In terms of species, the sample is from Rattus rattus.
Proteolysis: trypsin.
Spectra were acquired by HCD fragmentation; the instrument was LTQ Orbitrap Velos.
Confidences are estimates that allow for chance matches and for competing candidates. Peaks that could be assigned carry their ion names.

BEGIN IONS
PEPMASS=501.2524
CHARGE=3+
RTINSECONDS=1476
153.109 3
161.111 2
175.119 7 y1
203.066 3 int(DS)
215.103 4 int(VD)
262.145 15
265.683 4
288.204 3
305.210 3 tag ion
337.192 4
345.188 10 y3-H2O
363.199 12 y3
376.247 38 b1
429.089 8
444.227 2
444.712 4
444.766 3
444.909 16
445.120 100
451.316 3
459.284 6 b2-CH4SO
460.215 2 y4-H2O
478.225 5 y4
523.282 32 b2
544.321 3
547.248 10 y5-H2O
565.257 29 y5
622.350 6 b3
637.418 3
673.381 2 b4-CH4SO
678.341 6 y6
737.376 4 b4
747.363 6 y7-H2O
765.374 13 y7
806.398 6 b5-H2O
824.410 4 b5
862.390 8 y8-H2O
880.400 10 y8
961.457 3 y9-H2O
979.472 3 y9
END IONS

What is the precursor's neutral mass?
1500.735 Da, i.e. (m/z − 1.00728) × 3.

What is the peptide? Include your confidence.
[iTRAQ8plex]-AM[Oxidation]VDSLSDTSR [0.99]

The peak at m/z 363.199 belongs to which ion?
m/z 363.199: y3, the last 3 residues (TSR), charge 1+.

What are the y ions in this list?
y1, y3, y4, y5, y6, y7, y8 and y9.

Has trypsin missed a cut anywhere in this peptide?
None present.